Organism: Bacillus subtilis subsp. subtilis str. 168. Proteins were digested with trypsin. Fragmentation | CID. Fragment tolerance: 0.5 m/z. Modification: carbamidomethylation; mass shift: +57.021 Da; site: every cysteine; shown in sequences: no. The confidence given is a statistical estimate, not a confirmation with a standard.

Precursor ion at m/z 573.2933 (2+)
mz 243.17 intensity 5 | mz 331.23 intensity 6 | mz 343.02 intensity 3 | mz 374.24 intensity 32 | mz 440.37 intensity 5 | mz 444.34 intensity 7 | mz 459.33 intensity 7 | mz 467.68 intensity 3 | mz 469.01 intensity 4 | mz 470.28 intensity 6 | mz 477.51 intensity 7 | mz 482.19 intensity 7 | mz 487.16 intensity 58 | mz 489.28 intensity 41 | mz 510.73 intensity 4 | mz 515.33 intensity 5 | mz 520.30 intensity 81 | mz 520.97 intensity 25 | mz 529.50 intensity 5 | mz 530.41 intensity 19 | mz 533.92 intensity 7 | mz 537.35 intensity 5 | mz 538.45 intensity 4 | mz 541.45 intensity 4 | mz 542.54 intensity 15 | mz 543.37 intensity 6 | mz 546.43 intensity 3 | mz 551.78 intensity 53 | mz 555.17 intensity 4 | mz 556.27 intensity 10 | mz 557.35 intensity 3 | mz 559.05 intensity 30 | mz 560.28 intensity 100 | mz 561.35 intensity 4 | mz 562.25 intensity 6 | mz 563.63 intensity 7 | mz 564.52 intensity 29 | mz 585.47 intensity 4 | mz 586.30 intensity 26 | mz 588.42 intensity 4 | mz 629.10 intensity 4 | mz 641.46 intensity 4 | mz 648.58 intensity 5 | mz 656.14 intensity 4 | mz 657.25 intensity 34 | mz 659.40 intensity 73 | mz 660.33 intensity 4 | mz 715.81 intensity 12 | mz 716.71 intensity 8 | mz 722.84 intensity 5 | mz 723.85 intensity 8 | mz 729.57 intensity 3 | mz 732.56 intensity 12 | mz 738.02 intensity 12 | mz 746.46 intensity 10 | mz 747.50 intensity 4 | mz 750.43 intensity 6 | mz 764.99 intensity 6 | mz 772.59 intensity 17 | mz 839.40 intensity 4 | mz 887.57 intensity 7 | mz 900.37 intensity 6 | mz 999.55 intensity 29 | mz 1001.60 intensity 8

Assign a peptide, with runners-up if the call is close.
[Carbamyl]-TNDLVADQVK
ID confidence: 0.90
Not ruled out: none close

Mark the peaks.
560.28 = y5; 659.40 = y6; 487.16 = b4; 489.28 = y4; 657.25 = b6; 374.24 = y3 or b3; 564.52 = precursor-H2O 2+; 999.55 = b9; 586.30 = b5; 772.59 = y7; 1001.60 = y9; 459.33 = a4; 887.57 = y8; 900.37 = b8; 470.28 = b4-NH3; 561.35 = y5 iso1; 641.46 = y6-H2O; 660.33 = y6 iso1

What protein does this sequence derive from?
Triosephosphate isomerase (tpiA, P27876), residues 139 to 148.

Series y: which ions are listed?
y4, y5, y6, y7, y8 and y9.

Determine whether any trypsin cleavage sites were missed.
Count: 0.